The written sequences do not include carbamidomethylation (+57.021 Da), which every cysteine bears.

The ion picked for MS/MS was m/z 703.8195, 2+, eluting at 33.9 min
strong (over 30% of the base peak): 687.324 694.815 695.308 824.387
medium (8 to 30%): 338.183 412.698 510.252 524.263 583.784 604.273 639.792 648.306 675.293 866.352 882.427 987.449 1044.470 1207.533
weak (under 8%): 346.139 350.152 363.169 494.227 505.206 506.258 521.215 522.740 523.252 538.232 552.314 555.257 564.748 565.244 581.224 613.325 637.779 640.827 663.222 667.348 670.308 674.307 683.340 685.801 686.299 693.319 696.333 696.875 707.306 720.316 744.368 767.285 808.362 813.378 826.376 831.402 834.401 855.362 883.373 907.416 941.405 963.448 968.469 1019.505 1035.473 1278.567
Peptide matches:
#1 QAYGYHYWYR (prob. 99%)
Modified residues: none
Calculated monoisotopic mass: 1405.6204 Da
Share of listed intensity explained: 69%
Backbone bonds with an ion: 8 of 9
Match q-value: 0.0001
Residues whose order the peaks leave open: Y9-R10
Fragment matches:
| m/z | ion |
|---|---|
| 338.183 | y(2) |
| 346.139 | b(3)-NH3 |
| 350.152 | internal YW |
| 363.169 | b(3) |
| 412.698 | y(5)^2 |
| 494.227 | y(6)^2 |
| 521.215 | internal YGYH |
| 522.740 | y(7)^2 |
| 524.263 | y(3) |
| 565.244 | b(5)-H2O |
| 604.273 | y(8)^2 |
| 639.792 | y(9)^2 |
| 670.308 | y(4)-NH3 |
| 687.324 | y(4) |
| 694.815 | prec-H2O^2 |
| 695.308 | prec-NH3^2 |
| 720.316 | b(6) |
| 824.387 | y(5) |
| 866.352 | b(7)-NH3 |
| 883.373 | b(7) |
| 987.449 | y(6) |
| 1044.470 | y(7) |
| 1207.533 | y(8) |
| 1278.567 | y(9) |

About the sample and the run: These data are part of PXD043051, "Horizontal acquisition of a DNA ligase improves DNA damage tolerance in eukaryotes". Sample: Adineta vaga. Soluble protein extraction by Dounce lysis, dialysis, FASP tryptic digestion, nanoUHPLC (C18 25 cm) on timsTOF Pro (Bruker) nanoLC-MS/MS. The sample: material: whole animal soluble protein extract. Proteolytic enzyme: trypsin. Measured on timsTOF Pro.